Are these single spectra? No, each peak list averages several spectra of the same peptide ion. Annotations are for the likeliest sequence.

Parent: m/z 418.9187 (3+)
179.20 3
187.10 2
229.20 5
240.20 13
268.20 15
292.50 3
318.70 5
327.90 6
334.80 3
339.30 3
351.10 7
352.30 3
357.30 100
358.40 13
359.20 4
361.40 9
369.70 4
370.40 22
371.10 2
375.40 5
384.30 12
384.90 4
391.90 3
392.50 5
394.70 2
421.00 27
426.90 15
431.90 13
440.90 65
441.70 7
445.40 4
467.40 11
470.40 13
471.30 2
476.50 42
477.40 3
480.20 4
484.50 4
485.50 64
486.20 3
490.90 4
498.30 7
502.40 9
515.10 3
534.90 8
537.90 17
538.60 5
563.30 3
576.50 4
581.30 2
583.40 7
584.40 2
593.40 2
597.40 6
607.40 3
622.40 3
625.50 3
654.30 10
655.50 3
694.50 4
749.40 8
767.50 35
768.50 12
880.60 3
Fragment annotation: 357.30 = y3+ | 470.40 = y4+ | 583.40 = y5+ | 292.50 = y5++ | 370.40 = y6++ | 421.00 = y7++ | 485.50 = y8++ | 534.90 = y9++ | 187.10 = b2+ | 339.30 = y3-H2O+ | 476.50 = y8-H2O++ | 268.20 = b3-H2O+ | 654.30 = b6-H2O+ | 767.50 = b7-H2O+ | 384.30 = b7-H2O++ | 440.90 = b8-H2O++ | 358.40 = y3+ M+1 | 471.30 = y4+ M+1 | 584.40 = y5+ M+1 | 768.50 = b7-H2O+ M+1
Assignment: EGVETRIIPLK (confident, 99%)
Chemical formula: C56H99N15O17 | Cleavages seen: 7 of 10 | Protein match: Probable proteasome subunit beta type-6 (pam1, Q9UQY2) | Residues: 213-223 | Residues the ladder does not order: E1-G2, P9-K11

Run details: Sample organism: Schizosaccharomyces pombe. Precursors were fragmented using CID. Expect fragment mass errors of up to 0.5 m/z.